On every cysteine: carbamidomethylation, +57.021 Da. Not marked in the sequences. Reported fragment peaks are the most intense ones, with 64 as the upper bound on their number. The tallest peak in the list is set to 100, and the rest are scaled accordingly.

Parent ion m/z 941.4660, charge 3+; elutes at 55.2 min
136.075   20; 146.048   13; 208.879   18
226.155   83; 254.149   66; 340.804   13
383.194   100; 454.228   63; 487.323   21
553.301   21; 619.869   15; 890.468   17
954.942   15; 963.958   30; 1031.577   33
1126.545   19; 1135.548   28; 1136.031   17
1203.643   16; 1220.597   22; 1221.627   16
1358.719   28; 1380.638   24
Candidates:
1) (+26)-NLEAVETLGSTSTICSDKTGTLTQNR 0.40
Precursor neutral mass: 2821.376 Da
Ions assigned: 226.16 = a2+, 254.15 = b2+, 383.19 = b3+, 454.23 = b4+, 553.30 = b5+, 890.47 = y8+, 954.94 = y18-H2O++, 963.96 = y18++, 1126.55 = y21-H2O++, 1135.55 = y21++, 1220.60 = y23++, 1380.64 = y12+

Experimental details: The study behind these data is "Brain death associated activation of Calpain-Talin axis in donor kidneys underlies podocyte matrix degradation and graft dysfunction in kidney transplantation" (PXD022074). Sampled organism(s): Homo sapiens. Conditions of this sample: run type: fraction series; material: kidney cortex biopsy, pooled; fraction: gel slice 08. Digestion protease: trypsin. The measurements were made on Q Exactive HF.